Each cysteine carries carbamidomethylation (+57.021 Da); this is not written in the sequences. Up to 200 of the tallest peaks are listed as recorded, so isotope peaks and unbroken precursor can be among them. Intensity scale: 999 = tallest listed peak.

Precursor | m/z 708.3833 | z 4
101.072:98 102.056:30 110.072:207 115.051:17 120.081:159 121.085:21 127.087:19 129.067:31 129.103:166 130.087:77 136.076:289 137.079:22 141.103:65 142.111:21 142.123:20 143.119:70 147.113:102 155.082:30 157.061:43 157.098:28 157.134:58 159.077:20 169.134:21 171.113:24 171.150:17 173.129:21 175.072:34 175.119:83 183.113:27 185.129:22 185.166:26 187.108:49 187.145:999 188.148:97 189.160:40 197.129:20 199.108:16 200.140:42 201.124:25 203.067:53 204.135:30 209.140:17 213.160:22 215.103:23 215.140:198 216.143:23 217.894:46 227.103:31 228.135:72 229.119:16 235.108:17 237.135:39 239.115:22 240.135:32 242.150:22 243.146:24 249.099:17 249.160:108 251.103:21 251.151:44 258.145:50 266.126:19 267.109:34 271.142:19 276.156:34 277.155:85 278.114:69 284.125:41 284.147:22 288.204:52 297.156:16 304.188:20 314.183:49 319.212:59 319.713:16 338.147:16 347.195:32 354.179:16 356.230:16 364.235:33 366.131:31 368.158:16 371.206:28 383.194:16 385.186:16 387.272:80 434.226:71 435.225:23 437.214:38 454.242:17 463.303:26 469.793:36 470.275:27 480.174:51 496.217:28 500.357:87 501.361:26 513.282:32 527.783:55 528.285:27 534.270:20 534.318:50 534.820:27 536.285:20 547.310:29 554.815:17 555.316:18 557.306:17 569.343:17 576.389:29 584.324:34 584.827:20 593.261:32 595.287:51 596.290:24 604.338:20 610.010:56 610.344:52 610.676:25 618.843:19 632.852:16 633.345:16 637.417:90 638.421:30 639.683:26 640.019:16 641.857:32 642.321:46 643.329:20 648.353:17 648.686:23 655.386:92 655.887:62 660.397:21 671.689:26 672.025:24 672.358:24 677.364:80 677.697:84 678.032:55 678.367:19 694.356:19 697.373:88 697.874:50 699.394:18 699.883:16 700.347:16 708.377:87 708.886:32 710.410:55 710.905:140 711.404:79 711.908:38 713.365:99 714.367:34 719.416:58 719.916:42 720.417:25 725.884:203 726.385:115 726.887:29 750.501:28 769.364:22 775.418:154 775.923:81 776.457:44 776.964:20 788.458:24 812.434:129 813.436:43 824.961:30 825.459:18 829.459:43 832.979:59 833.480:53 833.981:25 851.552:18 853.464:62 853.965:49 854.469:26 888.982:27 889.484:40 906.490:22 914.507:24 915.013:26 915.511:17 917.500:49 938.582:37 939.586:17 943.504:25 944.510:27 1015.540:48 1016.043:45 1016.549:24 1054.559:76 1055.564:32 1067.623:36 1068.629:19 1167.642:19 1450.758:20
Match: LYVHEAVK[GG]AGVVGPELHEQLLSAEK, 99%
Mass error: +0.6 ppm
Share of listed intensity explained: 33%
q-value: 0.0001
Organism: Homo sapiens
Measured neutral mass: 2829.504 Da
Peaks accounted for: 136.08 [immonium Y] | 110.07 [immonium H] | 725.88 [y13++] | 129.10 [y1-H2O+] | 775.42 [y14++] | 812.43 [b7+] | 726.39 [y13++ iso1] | 249.16 [a2+] | 147.11 [y1+] | 713.37 [b6+] | 101.07 [immonium Q] | 697.37 [y12++] | 277.16 [b2+] | 775.92 [y14++ iso1] | 130.09 [y1-NH3+] | 228.14 [internal AGV] | 434.23 [y4+] | 853.46 [y16++] | 697.87 [y12++ iso1] | 258.15 [y2-H2O+] | 853.97 [y16++ iso1] | 917.50 [y8+] | 642.32 [b5+] | 813.44 [b7+ iso1] | 284.13 [internal GPE] | 889.48 [b16++ iso1] | 437.21 [internal VHEA] | 714.37 [b6+ iso1] | 276.16 [y2+] | 584.32 [y10++] | 513.28 [b4+] | 347.20 [y3+] | 102.06 [immonium E] | 547.31 [y5+] | 726.89 [y13++ iso2] | 371.21 [internal K[GG]AG] | 888.98 [b16++] | 470.28 [internal VK[GG]AG] | 854.47 [y16++ iso2] | 788.46 [y7+] | 137.08 [immonium Y iso1] | 906.49 [y24+++] | 660.40 [y6+] | 584.83 [y10++ iso1] | 1450.76 [y13+] | 643.33 [b5+ iso1] | 1167.64 [y10+] | 338.15 [internal HEA] | 383.19 [internal VGPE]

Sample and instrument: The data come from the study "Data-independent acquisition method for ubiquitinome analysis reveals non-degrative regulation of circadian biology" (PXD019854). Organism(s): Homo sapiens. The sample: strain: U2OS; material: cells; treatment: MG132 (proteasome inhibitor); dose: 10 µM; time: 4 h; medium: DMEM with 10% fetal bovine serum; extract: diGly (K-ε-GG) antibody enrichment; fraction: pool P2. Cleaved with trypsin. Recorded with HCD fragmentation (instrument: Q Exactive).